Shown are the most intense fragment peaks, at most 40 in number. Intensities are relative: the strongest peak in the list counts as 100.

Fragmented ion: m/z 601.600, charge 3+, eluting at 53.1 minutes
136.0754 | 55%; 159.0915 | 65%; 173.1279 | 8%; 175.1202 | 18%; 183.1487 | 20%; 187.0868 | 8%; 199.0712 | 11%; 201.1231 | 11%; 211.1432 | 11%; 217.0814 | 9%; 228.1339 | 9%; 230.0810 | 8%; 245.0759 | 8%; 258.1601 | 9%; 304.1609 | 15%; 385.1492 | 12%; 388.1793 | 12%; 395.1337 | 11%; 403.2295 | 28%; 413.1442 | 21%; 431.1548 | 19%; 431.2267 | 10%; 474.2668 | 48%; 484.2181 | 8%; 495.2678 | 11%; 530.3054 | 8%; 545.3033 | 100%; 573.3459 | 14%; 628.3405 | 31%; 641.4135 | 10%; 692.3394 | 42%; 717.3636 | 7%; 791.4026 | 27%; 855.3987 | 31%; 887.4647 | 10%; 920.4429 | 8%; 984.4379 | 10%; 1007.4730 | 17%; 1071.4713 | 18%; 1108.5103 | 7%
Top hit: EDWVTTSEYM[Oxidation]AAVER
Estimated probability: 0.99
Protein match: Isocitrate dehydrogenase [NADP] (SMACR_06282, A0A8S8ZWI8); Protein positions: 438-452; Precursor neutral mass: 1801.778 Da; Order not fixed by the main ion series: E1-D2, V4-T6
Assigned peaks: 175.1202 (y1 +R) | 304.1609 (y2 +E) | 403.2295 (y3 +V) | 474.2668 (y4 +A) | 545.3033 (y5 +A) | 692.3394 (y6 +M[Oxidation]) | 855.3987 (y7 +Y) | 984.4379 (y8 +E) | 1071.4713 (y9 +S) | 245.0759 (b2 +ED) | 431.1548 (b3 +W) | 628.3405 (y6-CH4SO) | 791.4026 (y7-CH4SO) | 920.4429 (y8-CH4SO) | 484.2181 (y8-NH3++) | 1007.4730 (y9-CH4SO) | 413.1442 (b3-H2O) | 217.0814 (a2) | 173.1279 (internal-VT-CO) | 201.1231 (internal-VT) | 136.0754 (imm. Y) | 159.0915 (imm. W)

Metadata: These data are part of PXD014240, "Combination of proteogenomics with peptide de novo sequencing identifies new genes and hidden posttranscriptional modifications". organism=Sordaria macrospora. Recorded for this sample: strain: R19027 (wild type); genotype: wild type; genome: PRJNA391581; material: mycelium; time: 7 days; medium: BMM liquid medium; method: trypsin digestion, pH 8. Digested with trypsin.